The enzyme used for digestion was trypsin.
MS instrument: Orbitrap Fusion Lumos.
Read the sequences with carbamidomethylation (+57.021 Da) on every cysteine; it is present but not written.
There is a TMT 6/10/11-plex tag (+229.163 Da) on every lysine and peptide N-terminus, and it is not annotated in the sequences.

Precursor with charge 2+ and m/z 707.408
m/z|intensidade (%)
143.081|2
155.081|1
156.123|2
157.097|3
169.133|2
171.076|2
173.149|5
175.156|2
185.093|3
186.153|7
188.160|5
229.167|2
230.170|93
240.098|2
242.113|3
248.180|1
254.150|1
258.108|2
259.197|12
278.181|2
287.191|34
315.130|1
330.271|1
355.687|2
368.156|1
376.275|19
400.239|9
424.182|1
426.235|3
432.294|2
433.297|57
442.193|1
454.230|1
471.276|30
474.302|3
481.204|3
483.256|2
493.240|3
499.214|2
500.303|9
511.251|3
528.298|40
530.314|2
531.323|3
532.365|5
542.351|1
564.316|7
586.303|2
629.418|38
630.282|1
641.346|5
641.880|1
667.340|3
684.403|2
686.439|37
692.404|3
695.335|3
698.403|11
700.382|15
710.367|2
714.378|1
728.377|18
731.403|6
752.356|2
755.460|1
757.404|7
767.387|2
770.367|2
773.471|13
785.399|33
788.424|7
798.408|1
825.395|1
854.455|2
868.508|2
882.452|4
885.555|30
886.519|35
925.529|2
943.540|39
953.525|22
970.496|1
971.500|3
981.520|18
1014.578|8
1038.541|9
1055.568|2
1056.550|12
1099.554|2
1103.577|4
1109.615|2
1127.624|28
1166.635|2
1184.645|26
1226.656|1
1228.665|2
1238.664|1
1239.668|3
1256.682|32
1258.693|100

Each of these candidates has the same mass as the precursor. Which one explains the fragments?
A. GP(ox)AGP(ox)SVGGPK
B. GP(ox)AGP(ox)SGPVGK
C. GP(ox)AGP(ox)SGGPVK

B.

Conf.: 90%
Marked peaks:
  376.275 y_1
  433.297 y_2
  532.365 y_3
  629.418 y_4
  686.439 y_5
  773.471 y_6
  886.519 y_7
  943.540 y_8
  1014.578 y_9
  1127.624 y_10
  564.316 y_10 2+
  287.191 b_1
  400.239 b_2
  471.276 b_3
  528.298 b_4
  641.346 b_5
  728.377 b_6
  785.399 b_7
  882.452 b_8
  981.520 b_9
  1038.541 b_10
  755.460 y_6-H2O
  868.508 y_7-H2O
  925.529 y_8-H2O
  1109.615 y_10-H2O
  710.367 b_6-H2O
  767.387 b_7-H2O
  259.197 a_1
  500.303 a_4
  700.382 a_6
  757.404 a_7
  854.455 a_8
  953.525 a_9
  698.403 p-H2O 2+
  143.081 GP(ox)-CO internal
  155.081 GP internal
  157.097 VG internal
  171.076 GP(ox) internal
  185.093 P(ox)A internal
  240.098 GP(ox)S-H2O internal
  242.113 P(ox)AG internal
  254.150 GPV internal
  258.108 GP(ox)S internal
  315.130 GP(ox)SG internal
  442.193 P(ox)AGP(ox)S internal
  454.230 P(ox)SGPV internal
  499.214 P(ox)AGP(ox)SG internal
  511.251 P(ox)SGPVG internal
  230.170 cleaved tag